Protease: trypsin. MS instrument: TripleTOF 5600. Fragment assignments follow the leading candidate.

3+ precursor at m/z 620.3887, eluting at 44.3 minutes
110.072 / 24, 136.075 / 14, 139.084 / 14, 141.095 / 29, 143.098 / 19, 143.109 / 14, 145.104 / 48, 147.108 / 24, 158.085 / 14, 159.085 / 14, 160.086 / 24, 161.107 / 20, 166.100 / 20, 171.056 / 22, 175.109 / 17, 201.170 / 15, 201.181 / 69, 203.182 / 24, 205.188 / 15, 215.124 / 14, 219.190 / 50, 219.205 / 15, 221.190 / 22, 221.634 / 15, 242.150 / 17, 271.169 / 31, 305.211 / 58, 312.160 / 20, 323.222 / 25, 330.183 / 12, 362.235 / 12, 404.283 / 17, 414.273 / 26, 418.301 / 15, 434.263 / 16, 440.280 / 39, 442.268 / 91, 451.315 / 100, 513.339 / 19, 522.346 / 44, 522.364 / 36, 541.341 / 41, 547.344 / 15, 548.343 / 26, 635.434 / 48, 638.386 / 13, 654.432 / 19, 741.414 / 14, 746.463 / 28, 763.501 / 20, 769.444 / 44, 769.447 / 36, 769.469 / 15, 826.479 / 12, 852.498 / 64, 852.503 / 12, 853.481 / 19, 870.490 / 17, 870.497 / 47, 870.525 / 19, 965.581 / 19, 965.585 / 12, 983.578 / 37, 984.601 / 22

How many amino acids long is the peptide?
Its length is 11 residues.

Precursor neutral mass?
Mass (neutral) 1858.144 Da, computed as (m/z − 1.00728) × 3.

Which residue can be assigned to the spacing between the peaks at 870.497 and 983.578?
Delta = 113.081; match: leucine or isoleucine (L/I) (residue mass 113.084).

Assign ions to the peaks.
451.315 y1 +K(+304.21); 522.364 y2 +A; 635.434 y3 +L; 763.501 y4 +Q; 440.280 y9+++; 442.268 b1 +(+304.21)-H; 221.634 b1++; 541.341 b2 +V; 271.169 b2++; 654.432 b3 +L; 769.447 b4 +D; 870.497 b5 +T; 983.578 b6 +L; 746.463 y4-NH3; 852.498 b5-H2O; 965.581 b6-H2O; 414.273 a1; 513.339 a2; 110.072 H immonium; 305.211 whole tag

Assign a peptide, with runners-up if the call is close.
(+304.21)-HVLDTLIQLAK(+304.21) (0.99)